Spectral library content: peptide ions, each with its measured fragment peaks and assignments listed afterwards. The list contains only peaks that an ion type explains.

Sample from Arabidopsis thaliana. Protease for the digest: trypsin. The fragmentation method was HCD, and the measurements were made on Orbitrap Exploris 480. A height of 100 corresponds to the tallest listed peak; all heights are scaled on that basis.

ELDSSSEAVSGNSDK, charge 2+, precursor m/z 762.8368
129.1024 3 y1-H2O
147.1131 6 y1
157.0613 9 int SS-H2O
175.0720 14 int SS
185.0563 3 int DS-H2O
203.0669 9 int DS
215.1397 80 a2
217.0829 4 int SE
225.1241 36 b2-H2O
229.1192 6 int LD
243.1348 14 b2
262.1405 7 y2
288.1200 5 int SEA
316.1515 3 int LDS
340.1512 37 b3-H2O
349.1729 13 y3
358.1619 8 b3
375.1527 4 int SSEA
427.1836 18 b4-H2O
445.1958 4 b4
463.2162 8 y4
503.2112 3 y5-NH3
514.2163 7 b5-H2O
520.2375 32 y5
589.2599 5 y6-H2O
590.2437 6 y6-NH3
607.2698 100 y6
706.3385 49 y7
730.2898 3 b7-H2O
759.3646 3 y8-H2O
777.3760 53 y8
801.3257 4 b8-H2O
888.4083 6 y9-H2O
906.4189 31 y9
975.4417 5 y10-H2O
976.4327 3 y10-NH3
993.4510 59 y10
1080.4834 39 y11
1149.5046 4 y12-H2O
1167.5156 31 y12
1264.5334 7 y13-H2O
1282.5438 49 y13
ID confidence: 0.99

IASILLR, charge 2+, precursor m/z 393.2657
157.1340 39 a2
158.0929 3 y1-NH3
159.0771 2 int AS
173.1289 5 int SI-CO
175.1196 21 y1
185.1290 23 b2
201.1241 3 int SI
254.1508 7 b3-H2O
271.1771 7 y2-NH3
272.1617 7 b3
288.2039 5 y2
314.2089 6 int SIL
384.2615 7 precursor-H2O(2+)
385.2462 3 b4
401.2884 14 y3
514.3739 8 y4
584.3834 2 y5-NH3
601.4045 100 y5
654.4322 15 y6-H2O
672.4419 73 y6
ID confidence: 0.85

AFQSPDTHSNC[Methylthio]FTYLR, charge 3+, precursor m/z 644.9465
120.0812 100 imm. F
136.0761 16 imm. Y
175.1201 11 y1
191.1184 73 a2
219.1137 12 b2
239.1147 11 int TH
552.3160 10 y4
593.7616 15 y9(2+)
635.2790 9 y10-H2O(2+)
699.3876 10 y5
741.3153 13 y12-H2O(2+)
750.3278 31 y12(2+)
793.8446 18 y13(2+)
848.3787 12 y6
848.8609 9 y14-H2O(2+)
849.3632 29 y14-NH3(2+)
962.4270 13 y7
1049.4585 46 y8
1186.5211 15 y9
ID confidence: 0.90